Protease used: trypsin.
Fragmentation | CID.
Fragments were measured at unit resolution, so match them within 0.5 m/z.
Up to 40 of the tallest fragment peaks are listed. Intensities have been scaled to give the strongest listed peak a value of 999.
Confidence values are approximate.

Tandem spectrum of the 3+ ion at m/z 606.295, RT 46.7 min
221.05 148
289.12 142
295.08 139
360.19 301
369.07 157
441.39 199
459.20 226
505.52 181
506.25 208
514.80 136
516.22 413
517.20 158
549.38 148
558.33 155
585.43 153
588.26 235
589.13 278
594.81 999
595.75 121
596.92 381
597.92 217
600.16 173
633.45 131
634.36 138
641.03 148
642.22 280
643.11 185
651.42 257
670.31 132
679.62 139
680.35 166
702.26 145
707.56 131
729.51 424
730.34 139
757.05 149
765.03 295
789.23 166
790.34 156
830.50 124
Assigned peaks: 289.12 is y2+ | 360.19 is y3+ | 459.20 is y4+ | 516.22 is y5+ | 702.26 is y6+ | 789.23 is y7+ | 441.39 is b8++ | 514.80 is b9++ | 558.33 is b10++ | 651.42 is b11++ | 679.62 is b12++ | 729.51 is b13++ | 765.03 is b14++ | 549.38 is b10-H2O++ | 517.20 is y5+ isotope
Likeliest peptide: HETANINTFSWGVANR (confidence 0.90)
Calculated mass: 1815.8652 Da | Explained intensity: 39% | Cleavages seen: 7 of 15 | Neutral mass: 1815.863 Da